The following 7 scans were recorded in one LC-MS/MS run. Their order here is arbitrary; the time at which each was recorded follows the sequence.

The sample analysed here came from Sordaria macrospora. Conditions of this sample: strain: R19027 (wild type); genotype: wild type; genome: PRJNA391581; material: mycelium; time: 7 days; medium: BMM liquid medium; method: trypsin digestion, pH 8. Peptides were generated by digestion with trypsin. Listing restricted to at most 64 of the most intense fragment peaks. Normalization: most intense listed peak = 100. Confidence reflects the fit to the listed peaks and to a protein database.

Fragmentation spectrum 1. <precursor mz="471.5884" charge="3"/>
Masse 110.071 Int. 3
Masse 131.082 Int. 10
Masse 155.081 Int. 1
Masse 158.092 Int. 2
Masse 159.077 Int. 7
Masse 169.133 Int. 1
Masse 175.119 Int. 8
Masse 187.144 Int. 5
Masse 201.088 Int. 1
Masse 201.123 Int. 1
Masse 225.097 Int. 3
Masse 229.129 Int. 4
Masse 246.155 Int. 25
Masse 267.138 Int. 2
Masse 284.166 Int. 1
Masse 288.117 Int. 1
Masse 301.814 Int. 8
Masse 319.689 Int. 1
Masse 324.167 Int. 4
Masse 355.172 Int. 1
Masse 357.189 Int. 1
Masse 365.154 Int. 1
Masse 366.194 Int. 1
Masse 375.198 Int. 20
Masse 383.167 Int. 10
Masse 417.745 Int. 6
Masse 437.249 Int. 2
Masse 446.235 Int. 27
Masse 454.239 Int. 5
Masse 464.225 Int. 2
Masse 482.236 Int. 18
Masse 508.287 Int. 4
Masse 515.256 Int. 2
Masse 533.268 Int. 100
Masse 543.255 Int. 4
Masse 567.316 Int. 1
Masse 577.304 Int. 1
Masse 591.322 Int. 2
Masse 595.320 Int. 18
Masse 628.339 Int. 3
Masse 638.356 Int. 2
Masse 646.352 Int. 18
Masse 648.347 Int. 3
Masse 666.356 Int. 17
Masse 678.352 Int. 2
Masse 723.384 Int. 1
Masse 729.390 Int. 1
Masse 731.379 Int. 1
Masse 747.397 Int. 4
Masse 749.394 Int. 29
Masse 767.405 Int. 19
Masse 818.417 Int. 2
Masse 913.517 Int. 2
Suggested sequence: SASHVLATLSAEAR (prob. 99%)
Ion assignments:
y5: 533.268
b8-H2O: 749.394
y4: 446.235
y2: 246.155
y3: 375.198
b8: 767.405
b5: 482.236
y6: 646.352
b6: 595.320
b7: 666.356
a2: 131.082
b4: 383.167
y1: 175.119
b2: 159.077
a5: 454.239
y7: 747.397
y2-NH3: 229.129
int. SHV: 324.167
y6-H2O: 628.339
Imm-H: 110.071
int. SH: 225.097
b7-H2O: 648.347
y1-NH3: 158.092
y9-H2O: 913.517
b5-H2O: 464.225
y5-H2O: 515.256
y5^2+: 267.138
int. SHVL: 437.249
a4: 355.172
int. LS: 201.123
y3-H2O: 357.189
b4-H2O: 365.154
b6-H2O: 577.304
int. AE: 201.088
int. SAE: 288.117
y7-H2O: 729.390
Eluted at 33.1 min

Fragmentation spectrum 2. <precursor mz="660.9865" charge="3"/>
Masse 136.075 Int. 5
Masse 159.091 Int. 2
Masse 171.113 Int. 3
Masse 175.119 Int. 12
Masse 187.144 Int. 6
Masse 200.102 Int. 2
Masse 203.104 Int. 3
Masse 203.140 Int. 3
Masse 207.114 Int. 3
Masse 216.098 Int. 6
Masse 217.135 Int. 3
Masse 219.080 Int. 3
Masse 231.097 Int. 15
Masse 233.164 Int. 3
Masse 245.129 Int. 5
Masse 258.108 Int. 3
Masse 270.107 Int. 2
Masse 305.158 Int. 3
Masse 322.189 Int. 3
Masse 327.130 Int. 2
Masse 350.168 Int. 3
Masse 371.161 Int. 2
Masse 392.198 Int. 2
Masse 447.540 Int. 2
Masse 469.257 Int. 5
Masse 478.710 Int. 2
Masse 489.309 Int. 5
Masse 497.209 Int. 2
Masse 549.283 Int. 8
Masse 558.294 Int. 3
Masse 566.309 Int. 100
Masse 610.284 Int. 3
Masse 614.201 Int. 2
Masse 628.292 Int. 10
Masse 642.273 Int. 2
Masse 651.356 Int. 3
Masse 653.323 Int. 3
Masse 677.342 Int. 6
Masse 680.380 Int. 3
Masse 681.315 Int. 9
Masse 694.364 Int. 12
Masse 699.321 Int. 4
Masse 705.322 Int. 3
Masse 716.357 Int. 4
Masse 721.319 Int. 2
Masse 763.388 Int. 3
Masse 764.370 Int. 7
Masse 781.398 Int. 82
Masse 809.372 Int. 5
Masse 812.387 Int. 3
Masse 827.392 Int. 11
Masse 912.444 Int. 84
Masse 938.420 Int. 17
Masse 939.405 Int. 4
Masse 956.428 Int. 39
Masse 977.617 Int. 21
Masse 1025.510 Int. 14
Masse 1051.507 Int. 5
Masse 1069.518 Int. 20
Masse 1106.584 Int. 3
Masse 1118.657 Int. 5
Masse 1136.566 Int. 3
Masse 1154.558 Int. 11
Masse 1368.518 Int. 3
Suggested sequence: LGSGPTDAQEIMSQPFFR (prob. 99%)
Ion assignments:
y4: 566.309
y7: 912.444
y6: 781.398
b10: 956.428
b11: 1069.518
b10-H2O: 938.420
y8: 1025.510
y1: 175.119
y5: 694.364
b9: 827.392
y9: 1154.558
b7: 628.292
b8-H2O: 681.315
y4-NH3: 549.283
y6-NH3: 764.370
y11^2+: 677.342
int. SQ: 216.098
y3: 469.257
b11-H2O: 1051.507
b9-H2O: 809.372
int. IM: 245.129
b8: 699.321
b10-NH3: 939.405
int. IM-CO: 217.135
b2: 171.113
y9-H2O: 1136.566
b7-H2O: 610.284
y2: 322.189
int. MS: 219.080
y6-H2O: 763.388
y2-NH3: 305.158
int. QE: 258.108
int. PFF: 392.198
int. PTDAQE: 642.273
int. AQ: 200.102
Eluted at 73.3 min

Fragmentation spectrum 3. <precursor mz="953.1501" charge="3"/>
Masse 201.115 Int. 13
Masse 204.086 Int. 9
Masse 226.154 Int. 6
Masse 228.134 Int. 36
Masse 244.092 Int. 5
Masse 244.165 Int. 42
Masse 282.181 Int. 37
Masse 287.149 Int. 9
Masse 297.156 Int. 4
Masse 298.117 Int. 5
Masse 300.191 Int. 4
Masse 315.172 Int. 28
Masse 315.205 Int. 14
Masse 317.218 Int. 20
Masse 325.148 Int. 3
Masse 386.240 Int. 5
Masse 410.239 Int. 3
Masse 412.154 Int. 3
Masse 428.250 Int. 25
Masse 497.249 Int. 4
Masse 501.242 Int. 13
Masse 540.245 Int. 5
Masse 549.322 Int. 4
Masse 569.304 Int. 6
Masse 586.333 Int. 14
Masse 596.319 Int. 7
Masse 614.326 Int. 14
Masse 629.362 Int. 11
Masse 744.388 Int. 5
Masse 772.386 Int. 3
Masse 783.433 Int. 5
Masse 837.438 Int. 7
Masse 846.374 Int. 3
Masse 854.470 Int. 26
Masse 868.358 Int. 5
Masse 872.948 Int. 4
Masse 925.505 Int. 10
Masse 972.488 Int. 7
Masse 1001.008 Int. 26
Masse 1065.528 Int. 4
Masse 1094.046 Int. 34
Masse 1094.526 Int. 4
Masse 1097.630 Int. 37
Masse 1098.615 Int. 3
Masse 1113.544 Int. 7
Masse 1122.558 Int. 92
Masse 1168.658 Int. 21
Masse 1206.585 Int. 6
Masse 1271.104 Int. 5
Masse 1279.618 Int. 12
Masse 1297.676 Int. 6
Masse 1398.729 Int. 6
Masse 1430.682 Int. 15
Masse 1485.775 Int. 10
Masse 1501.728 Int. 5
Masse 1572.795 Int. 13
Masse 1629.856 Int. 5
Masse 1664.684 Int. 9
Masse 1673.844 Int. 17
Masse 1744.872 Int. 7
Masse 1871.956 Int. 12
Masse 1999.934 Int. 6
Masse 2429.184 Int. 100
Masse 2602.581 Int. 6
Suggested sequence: ISVQWGGEGAQATSSTEAPKKDTAAAAPK (prob. 99%)
Ion assignments:
y24^2+: 1122.558
y2: 244.165
y11: 1097.630
b3-H2O: 282.181
int. VQ: 228.134
y23^2+: 1094.046
y21^2+: 1001.008
y9-H2O: 854.470
b4: 428.250
y12: 1168.658
y17: 1673.844
y3: 315.205
b5: 614.326
a5: 586.333
int. SVQW: 501.242
y16: 1572.795
y26^2+: 1279.618
y7: 629.362
y15: 1485.775
y17^2+: 837.438
b5-H2O: 596.319
y20^2+: 972.488
b11: 1113.544
y2-H2O: 226.154
y25-H2O^2+: 1206.585
y4: 386.240
y8: 744.388
int. GGE: 244.092
y26-NH3^2+: 1271.104
y11^2+: 549.322
y22^2+: 1065.528
y18^2+: 872.948
b3: 300.191
b4-H2O: 410.239
Eluted at 31.6 min

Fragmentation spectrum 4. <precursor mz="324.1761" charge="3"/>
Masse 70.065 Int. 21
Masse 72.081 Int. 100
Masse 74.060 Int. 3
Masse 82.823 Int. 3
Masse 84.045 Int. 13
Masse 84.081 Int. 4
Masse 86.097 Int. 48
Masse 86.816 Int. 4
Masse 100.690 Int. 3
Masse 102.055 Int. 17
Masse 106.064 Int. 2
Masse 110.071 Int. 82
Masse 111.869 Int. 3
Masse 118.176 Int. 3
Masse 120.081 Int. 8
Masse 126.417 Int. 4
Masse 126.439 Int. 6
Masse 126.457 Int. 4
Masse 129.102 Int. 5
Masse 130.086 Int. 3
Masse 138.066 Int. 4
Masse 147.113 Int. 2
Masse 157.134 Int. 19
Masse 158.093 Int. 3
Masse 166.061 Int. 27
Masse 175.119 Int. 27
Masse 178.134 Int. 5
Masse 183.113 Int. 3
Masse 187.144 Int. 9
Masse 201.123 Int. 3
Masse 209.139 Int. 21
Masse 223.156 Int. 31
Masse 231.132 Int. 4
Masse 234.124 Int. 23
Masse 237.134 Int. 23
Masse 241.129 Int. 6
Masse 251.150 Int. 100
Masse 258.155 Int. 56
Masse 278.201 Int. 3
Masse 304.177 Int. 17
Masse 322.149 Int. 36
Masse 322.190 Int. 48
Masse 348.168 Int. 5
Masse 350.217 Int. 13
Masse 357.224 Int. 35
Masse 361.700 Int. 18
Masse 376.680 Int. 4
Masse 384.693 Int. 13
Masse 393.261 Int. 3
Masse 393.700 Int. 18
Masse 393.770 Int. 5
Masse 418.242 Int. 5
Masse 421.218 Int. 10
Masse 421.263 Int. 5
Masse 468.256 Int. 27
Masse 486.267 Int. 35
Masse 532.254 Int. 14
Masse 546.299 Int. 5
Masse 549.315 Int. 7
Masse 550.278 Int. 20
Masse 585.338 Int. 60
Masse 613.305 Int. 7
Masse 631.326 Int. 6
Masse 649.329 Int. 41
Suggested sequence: ALHVEVM(+15.99)R (prob. 99%)
Ion assignments:
Imm-V: 72.081
int. LH: 251.150
Imm-H: 110.071
y5-CH4SO: 585.338
y2-CH4SO: 258.155
Imm-L/I: 86.097
b3: 322.190
y5: 649.329
y2: 322.149
y4-CH4SO: 486.267
y3-CH4SO: 357.224
int. LH-CO: 223.156
y1: 175.119
int. HV: 237.134
int. HV-CO: 209.139
a2: 157.134
y6^2+: 393.700
y6-CH4SO^2+: 361.700
b3-H2O: 304.177
Imm-E: 102.055
y4-H2O: 532.254
int. LHV: 350.217
Imm-E-H2O: 84.045
y6-H2O^2+: 384.693
y3: 421.218
y5-H2O: 631.326
b4: 421.263
a4: 393.261
y1-NH3: 158.093
Eluted at 13.0 min

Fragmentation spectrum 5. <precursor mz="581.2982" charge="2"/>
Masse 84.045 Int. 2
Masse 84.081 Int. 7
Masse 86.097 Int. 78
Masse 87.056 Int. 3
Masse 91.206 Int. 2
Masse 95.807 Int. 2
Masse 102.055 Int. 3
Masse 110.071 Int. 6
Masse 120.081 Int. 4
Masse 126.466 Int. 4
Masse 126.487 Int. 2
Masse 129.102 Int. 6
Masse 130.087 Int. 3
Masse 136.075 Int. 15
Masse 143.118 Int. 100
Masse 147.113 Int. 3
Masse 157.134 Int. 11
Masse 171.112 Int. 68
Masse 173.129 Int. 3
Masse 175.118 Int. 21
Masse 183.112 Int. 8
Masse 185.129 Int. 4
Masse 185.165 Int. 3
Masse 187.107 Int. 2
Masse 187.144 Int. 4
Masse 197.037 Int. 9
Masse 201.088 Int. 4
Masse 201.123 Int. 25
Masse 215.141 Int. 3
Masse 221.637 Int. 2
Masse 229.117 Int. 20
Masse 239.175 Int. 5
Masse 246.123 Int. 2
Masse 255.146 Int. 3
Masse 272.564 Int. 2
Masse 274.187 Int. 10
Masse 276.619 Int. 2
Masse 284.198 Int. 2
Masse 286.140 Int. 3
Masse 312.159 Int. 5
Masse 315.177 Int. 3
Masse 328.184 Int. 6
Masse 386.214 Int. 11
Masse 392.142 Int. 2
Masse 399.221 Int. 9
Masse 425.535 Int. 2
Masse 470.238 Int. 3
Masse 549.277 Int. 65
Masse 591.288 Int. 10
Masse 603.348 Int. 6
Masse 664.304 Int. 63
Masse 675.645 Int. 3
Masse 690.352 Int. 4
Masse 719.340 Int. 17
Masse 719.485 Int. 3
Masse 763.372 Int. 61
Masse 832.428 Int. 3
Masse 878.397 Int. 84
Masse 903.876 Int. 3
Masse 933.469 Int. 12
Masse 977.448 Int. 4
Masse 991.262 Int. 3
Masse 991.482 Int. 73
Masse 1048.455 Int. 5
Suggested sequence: AVLDVDYGGPR (prob. 99%)
Ion assignments:
a2: 143.118
y8: 878.397
Imm-L/I: 86.097
y9: 991.482
b2: 171.112
y5: 549.277
y6: 664.304
y7: 763.372
int. LD-CO: 201.123
y1: 175.118
int. LD: 229.117
Imm-Y: 136.075
y4: 386.214
b4: 399.221
int. VLD: 328.184
y2-NH3: 255.146
b3: 284.198
Eluted at 42.5 min

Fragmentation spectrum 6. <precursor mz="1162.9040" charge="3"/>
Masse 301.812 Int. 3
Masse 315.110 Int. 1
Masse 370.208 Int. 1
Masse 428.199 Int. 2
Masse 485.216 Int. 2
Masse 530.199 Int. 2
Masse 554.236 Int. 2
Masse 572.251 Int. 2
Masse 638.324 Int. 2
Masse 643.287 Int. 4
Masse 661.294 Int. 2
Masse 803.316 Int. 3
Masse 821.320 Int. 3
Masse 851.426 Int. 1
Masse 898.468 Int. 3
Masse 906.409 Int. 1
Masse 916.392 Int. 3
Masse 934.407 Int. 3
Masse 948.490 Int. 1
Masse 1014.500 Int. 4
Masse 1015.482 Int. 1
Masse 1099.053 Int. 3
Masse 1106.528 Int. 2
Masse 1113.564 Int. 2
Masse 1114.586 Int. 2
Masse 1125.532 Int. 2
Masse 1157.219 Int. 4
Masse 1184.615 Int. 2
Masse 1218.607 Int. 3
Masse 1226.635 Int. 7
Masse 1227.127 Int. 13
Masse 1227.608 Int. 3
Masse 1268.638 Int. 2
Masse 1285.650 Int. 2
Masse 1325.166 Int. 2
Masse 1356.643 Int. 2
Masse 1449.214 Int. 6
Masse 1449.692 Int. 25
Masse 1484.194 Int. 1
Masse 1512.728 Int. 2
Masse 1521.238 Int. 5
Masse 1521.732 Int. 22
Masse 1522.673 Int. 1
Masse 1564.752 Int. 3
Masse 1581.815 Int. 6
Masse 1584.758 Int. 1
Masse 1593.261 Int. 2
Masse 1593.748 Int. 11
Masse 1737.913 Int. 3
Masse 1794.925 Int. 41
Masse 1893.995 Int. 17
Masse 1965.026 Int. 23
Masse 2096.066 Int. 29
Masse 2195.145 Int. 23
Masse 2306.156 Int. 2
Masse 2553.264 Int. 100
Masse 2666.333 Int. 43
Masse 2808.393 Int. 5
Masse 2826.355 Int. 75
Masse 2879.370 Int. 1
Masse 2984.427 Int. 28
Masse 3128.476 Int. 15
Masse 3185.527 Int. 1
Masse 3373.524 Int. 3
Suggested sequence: IGMGSGSAC(+57.02)ITQEVMAVGRPQATAVYNVSSFAAR (prob. 99%)
Ion assignments:
y24: 2553.264
y26: 2826.355
y25: 2666.333
y17: 1794.925
y20: 2096.066
y28: 2984.427
y21: 2195.145
y19: 1965.026
y18: 1893.995
y30: 3128.476
y23^2+ isotope: 1227.127
y23^2+: 1226.635
y15: 1581.815
y27^2+: 1449.214
y26-H2O: 2808.393
y29^2+: 1521.238
y9: 1014.500
b8-H2O: 643.287
parent-NH3^3+: 1157.219
y16: 1737.913
b9-H2O: 803.316
b10-H2O: 916.392
b9: 821.320
b10: 934.407
y30^2+: 1564.752
b7-H2O: 572.251
y10: 1113.564
y31^2+: 1593.261
y12-NH3: 1268.638
y11: 1184.615
y22-H2O: 2306.156
b6-H2O: 485.216
b8: 661.294
y12: 1285.650
b5-H2O: 428.199
y29-NH3^2+: 1512.728
y6: 638.324
y25-NH3^2+: 1325.166
a10: 906.409
y8: 851.426
y31-NH3^2+: 1584.758
y31: 3185.527
b15: 1522.673
Eluted at 76.1 min

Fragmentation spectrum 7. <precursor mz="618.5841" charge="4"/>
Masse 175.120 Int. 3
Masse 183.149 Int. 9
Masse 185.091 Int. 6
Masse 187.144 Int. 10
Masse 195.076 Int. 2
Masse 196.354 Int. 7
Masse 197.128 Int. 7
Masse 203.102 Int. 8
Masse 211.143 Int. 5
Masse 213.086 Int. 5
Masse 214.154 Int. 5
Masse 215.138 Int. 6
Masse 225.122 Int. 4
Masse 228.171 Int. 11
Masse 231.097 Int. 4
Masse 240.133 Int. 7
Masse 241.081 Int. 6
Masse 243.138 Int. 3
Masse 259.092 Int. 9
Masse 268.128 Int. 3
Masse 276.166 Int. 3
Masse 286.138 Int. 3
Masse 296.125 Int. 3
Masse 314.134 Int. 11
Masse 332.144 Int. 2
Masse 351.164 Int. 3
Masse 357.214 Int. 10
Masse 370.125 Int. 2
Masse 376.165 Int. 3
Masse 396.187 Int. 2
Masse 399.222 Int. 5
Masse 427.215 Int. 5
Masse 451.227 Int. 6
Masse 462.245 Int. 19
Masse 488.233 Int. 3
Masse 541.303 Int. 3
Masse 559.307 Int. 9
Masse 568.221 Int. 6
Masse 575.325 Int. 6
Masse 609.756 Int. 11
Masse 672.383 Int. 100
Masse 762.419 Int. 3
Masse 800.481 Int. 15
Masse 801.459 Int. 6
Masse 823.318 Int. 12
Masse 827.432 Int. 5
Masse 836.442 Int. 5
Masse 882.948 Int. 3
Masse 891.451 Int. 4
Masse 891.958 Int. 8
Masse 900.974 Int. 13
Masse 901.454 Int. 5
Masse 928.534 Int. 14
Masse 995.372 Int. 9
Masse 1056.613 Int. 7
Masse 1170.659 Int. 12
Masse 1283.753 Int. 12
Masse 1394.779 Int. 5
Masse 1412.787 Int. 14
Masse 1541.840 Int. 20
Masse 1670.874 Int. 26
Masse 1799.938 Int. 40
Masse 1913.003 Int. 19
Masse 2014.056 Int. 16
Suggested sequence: VKETTIEEEELNKQKPIWTR (prob. 99%)
Ion assignments:
b6: 672.383
b15: 1799.938
y13: 1670.874
y12: 1541.840
y3: 462.245
y15: 1913.003
y16: 2014.056
y6: 800.481
y7: 928.534
y11: 1412.787
y10: 1283.753
y9: 1170.659
int. ETT-H2O: 314.134
b2: 228.171
int. TI-CO: 187.144
b3: 357.214
int. EE: 259.092
b5: 559.307
b15-NH3^2+: 891.958
int. TT: 203.102
y8: 1056.613
int. TI-H2O: 197.128
y4: 575.325
int. TI: 215.138
int. TT-H2O: 185.091
int. EE-H2O: 241.081
y11-H2O: 1394.779
int. ET-H2O: 213.086
b2-NH3: 211.143
b14-H2O^2+: 827.432
int. ET: 231.097
b15-H2O^2+: 891.451
y1: 175.120
b5-H2O: 541.303
y2: 276.166
y12-H2O^2+: 762.419
int. ETT: 332.144
Eluted at 34.6 min